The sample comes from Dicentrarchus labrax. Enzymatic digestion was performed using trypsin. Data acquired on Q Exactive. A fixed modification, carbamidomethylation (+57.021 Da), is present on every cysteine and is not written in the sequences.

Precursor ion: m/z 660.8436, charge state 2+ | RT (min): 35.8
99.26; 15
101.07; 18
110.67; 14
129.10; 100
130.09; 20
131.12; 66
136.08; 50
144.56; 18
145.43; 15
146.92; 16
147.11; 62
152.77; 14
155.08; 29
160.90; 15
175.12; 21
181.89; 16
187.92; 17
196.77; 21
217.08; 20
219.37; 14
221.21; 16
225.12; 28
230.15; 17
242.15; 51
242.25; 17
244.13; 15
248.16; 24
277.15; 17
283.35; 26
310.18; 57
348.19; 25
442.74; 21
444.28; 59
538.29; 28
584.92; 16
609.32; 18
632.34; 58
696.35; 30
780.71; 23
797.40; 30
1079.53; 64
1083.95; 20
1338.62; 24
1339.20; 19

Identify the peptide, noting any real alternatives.
LQGPQTSAEVYK
Chance of being right: 99%
Other possibilities: nothing close

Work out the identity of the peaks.
y1-H2O at 129.10 | y10 at 1079.53 | y1 at 147.11 | y2 at 310.18 | b2 at 242.15 | Y immonium at 136.08 | y7 at 797.40 | y6 at 696.35 | y4 at 538.29 | b2-NH3 at 225.12 | y1-NH3 at 130.09 | Q immonium at 101.07 | y5 at 609.32

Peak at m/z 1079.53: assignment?
The peak at m/z 1079.53 is the ion y10, which here means the last 10 residues (GPQTSAEVYK), charge 1+.

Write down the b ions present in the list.
b2.

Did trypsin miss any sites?
No, none.